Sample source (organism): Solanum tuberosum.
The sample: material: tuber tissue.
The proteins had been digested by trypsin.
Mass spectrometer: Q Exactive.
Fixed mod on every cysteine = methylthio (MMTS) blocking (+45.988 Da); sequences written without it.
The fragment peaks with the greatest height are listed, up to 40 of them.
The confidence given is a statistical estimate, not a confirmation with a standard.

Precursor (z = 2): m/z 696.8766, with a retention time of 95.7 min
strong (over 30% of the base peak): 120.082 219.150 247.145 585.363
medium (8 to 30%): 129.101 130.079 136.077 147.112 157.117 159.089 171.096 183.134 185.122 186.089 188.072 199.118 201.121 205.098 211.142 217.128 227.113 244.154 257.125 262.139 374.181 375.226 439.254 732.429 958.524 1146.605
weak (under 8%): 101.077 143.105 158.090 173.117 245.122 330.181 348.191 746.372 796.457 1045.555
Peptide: FVTSPEFPLIDK
Conf.: 0.99
PTMs: none
Molecular formula: C67H101N13O19
Calculated mass: 1391.7337 Da
Error: +3.6 ppm
Matched intensity: 58%
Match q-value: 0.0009
Observed mass: 1391.739 Da
What each peak is: immonium F at 120.08 | y1-18 at 129.10 | y1 at 147.11 | PL internal at 211.14 | a2 at 219.15 | b2 at 247.15 | y2 at 262.14 | b3-18 at 330.18 | b3 at 348.19 | y3 at 375.23 | PLID internal at 439.25 | y5 at 585.36 | y6 at 732.43 | y8 at 958.52 | y9 at 1045.56 | y10 at 1146.61